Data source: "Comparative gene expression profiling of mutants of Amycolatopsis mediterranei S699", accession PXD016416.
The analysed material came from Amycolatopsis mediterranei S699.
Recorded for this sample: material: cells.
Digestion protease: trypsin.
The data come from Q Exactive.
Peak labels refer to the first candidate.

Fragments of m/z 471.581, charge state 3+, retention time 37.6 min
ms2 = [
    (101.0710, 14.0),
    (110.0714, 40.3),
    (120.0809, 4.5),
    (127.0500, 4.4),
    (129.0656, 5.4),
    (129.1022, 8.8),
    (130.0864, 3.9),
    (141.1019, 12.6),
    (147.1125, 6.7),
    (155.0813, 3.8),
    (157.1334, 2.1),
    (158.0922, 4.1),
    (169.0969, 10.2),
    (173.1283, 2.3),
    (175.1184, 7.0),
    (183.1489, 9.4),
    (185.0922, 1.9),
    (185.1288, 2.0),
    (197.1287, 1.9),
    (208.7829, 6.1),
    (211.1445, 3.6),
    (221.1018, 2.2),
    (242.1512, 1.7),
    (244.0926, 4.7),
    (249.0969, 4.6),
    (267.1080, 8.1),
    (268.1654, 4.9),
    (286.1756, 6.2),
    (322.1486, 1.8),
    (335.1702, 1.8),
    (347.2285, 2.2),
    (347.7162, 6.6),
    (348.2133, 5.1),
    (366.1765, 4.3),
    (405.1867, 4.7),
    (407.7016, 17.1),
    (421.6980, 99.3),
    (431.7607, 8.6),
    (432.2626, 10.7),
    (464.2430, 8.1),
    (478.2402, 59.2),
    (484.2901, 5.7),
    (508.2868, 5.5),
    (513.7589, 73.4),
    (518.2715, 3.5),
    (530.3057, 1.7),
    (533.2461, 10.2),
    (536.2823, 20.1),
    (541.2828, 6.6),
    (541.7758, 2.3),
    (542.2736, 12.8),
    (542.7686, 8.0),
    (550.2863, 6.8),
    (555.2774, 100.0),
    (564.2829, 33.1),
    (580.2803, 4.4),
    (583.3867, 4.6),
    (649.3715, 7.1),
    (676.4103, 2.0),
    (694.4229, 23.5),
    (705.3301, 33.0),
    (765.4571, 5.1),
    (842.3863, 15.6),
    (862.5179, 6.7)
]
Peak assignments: {"y3": 286.1756, "y11 2+": 555.2774, "b4": 533.2461, "b6": 705.3301, "b7": 842.3863, "b7 2+": 421.6980, "b8 2+": 478.2402, "b9 2+": 513.7589, "b10 2+": 564.2829, "y3-H2O": 268.1654, "internal LA-CO": 157.1334, "internal PL-CO": 183.1489, "internal LA": 185.1288, "internal PL": 211.1445, "H immonium": 110.0714, "F immonium": 120.0809}
Likeliest peptide: RFNDTAHLATPLG (99%)
Mods: none
Formula: C62H97N19O19
Calculated mass: 1411.7208 Da
Bond coverage: 7 of 12
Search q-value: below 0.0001
Protein: Phosphoglycerate mutase (RAM_31260, A0A9R0P1P7)
Residues: 216-228
Species: Amycolatopsis mediterranei
Precursor neutral mass: 1411.721 Da
Looks chimeric with: EHVGLLQAGDPAPLHTVK/4 at m/z 471.26, with y1 147.1125, b2 267.1080, y3 347.2285, b3 366.1765, y4 484.2901, b5 536.2823, y6 694.4229, y7 765.4571, y8 862.5179